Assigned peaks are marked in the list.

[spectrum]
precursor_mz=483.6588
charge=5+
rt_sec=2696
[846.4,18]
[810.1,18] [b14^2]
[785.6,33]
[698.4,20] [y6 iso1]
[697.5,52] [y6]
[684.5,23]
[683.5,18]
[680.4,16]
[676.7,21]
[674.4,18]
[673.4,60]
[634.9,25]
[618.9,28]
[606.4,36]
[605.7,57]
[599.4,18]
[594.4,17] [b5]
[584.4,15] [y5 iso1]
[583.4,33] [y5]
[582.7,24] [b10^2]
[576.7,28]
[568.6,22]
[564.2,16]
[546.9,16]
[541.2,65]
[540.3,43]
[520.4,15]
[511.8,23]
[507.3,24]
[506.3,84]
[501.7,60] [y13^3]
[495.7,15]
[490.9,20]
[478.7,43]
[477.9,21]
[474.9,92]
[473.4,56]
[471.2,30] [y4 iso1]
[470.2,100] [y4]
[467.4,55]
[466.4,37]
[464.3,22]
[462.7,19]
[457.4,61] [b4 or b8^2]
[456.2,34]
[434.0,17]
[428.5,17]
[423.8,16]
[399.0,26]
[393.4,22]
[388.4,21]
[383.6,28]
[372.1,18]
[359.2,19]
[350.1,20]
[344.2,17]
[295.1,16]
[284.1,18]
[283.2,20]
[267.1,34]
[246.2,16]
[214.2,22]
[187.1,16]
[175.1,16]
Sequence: DVNKHFGDLHVLQDVNLSVHK [confident, 99%]
Matched intensity: 22% | Cleavages seen: 7 of 20 | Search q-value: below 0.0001 | Precursor neutral mass: 2413.258 Da | Residues the ladder does not order: D1-H5, F6-D8, L9-H10, V11-D14, S18-K21

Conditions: Material from Cutibacterium granulosum DSM 20700 was analysed. Protein digestion was performed with trypsin. Setup: Orbitrap Fusion Lumos, CID. Fragments were measured at unit resolution, so match them within 0.5 m/z.